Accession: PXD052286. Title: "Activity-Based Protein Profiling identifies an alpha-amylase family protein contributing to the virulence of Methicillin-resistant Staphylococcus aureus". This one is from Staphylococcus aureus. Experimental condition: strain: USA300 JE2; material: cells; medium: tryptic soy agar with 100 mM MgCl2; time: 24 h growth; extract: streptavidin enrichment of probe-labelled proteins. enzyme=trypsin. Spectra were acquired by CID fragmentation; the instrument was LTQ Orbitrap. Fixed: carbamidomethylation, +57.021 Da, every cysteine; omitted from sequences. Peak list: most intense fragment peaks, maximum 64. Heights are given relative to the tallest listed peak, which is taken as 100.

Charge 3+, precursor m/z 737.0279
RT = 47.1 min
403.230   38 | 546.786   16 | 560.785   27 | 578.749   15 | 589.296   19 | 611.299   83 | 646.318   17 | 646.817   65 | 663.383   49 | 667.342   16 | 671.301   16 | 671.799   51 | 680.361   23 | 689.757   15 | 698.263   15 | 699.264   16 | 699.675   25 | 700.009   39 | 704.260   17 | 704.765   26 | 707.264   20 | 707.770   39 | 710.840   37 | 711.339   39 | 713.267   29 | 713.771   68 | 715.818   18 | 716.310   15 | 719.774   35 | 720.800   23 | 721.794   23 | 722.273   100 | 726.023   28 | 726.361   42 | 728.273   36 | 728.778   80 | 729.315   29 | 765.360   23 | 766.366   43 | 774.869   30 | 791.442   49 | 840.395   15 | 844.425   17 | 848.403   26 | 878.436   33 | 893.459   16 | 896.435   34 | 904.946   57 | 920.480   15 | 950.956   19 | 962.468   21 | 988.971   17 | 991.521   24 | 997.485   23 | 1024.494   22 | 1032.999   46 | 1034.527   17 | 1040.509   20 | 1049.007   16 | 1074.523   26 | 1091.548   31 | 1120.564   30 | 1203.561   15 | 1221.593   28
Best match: AELTNAMIDEDLNVLQEYK - toss-up
Neutral mass: 2208.062 Da
Identified fragments:
403.230   38 <n/a> | 546.786   16 <n/a> | 560.785   27 <n/a> | 578.749   15 <n/a> | 589.296   19 <n/a> | 611.299   83 <n/a> | 646.318   17 <n/a> | 646.817   65 <n/a> | 663.383   49 <n/a> | 667.342   16 <n/a> | 671.301   16 <n/a> | 671.799   51 <n/a> | 680.361   23 <y5+> | 689.757   15 <n/a> | 698.263   15 <n/a> | 699.264   16 <n/a> | 699.675   25 <n/a> | 700.009   39 <n/a> | 704.260   17 <n/a> | 704.765   26 <n/a> | 707.264   20 <n/a> | 707.770   39 <n/a> | 710.840   37 <n/a> | 711.339   39 <n/a> | 713.267   29 <n/a> | 713.771   68 <n/a> | 715.818   18 <n/a> | 716.310   15 <n/a> | 719.774   35 <n/a> | 720.800   23 <n/a> | 721.794   23 <n/a> | 722.273   100 <n/a> | 726.023   28 <n/a> | 726.361   42 <n/a> | 728.273   36 <n/a> | 728.778   80 <n/a> | 729.315   29 <n/a> | 765.360   23 <n/a> | 766.366   43 <n/a> | 774.869   30 <n/a> | 791.442   49 <n/a> | 840.395   15 <n/a> | 844.425   17 <b8+> | 848.403   26 <n/a> | 878.436   33 <n/a> | 893.459   16 <y7+> | 896.435   34 <n/a> | 904.946   57 <n/a> | 920.480   15 <n/a> | 950.956   19 <n/a> | 962.468   21 <n/a> | 988.971   17 <n/a> | 991.521   24 <n/a> | 997.485   23 <n/a> | 1024.494   22 <n/a> | 1032.999   46 <n/a> | 1034.527   17 <n/a> | 1040.509   20 <n/a> | 1049.007   16 <n/a> | 1074.523   26 <n/a> | 1091.548   31 <n/a> | 1120.564   30 <n/a> | 1203.561   15 <n/a> | 1221.593   28 <n/a>